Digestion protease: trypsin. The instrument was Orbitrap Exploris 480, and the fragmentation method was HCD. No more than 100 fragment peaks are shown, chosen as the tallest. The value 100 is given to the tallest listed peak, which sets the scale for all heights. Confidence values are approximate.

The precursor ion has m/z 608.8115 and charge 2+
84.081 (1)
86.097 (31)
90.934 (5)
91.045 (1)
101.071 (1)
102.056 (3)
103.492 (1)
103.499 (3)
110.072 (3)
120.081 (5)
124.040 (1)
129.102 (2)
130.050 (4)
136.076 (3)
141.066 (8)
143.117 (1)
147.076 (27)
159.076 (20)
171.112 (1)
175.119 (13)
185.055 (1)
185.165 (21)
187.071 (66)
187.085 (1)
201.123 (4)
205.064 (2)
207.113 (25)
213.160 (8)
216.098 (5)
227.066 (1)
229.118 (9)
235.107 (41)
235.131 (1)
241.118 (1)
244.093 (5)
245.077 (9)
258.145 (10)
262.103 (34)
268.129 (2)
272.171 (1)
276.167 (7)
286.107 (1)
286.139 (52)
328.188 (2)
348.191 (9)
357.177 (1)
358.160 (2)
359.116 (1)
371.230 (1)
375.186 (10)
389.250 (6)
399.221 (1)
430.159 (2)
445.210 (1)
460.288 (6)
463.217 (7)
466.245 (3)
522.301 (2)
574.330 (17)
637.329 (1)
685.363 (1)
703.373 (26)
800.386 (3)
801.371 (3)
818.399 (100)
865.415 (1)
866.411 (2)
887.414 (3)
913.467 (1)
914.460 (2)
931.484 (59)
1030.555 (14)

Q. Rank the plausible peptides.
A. {"GEVIDENALTR": "99%"}

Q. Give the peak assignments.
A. 86.097 imm. L/I, 102.056 imm. E, 159.076 a2, 175.119 y1, 185.165 internal VI-CO, 187.071 b2, 201.123 internal EV-CO, 213.160 internal VI, 216.098 internal EN-CO, 227.066 internal DE-H2O, 229.118 internal EV, 244.093 internal EN, 245.077 internal DE, 258.145 a3, 268.129 b3-H2O, 276.167 y2, 286.139 b3, 328.188 internal VID, 358.160 internal IDE, 371.230 a4, 389.250 y3, 399.221 b4, 430.159 internal DENA, 460.288 y4, 466.245 y8++, 574.330 y5, 685.363 y6-H2O, 703.373 y6, 800.386 y7-H2O, 801.371 y7-NH3, 818.399 y7, 913.467 y8-H2O, 914.460 y8-NH3, 931.484 y8, 1030.555 y9

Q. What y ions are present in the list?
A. y1, y2, y3, y4, y5, y6, y7, y8 and y9.

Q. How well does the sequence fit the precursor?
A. Since the calculated m/z is 608.8120, the error works out to -0.9 ppm.

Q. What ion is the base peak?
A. m/z 818.399, ion y7, the last 7 residues (DENALTR), charge 1+.

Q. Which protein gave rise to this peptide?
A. Glyoxylate reductase (Pden_1941, A1B3E0), residues 252 to 262.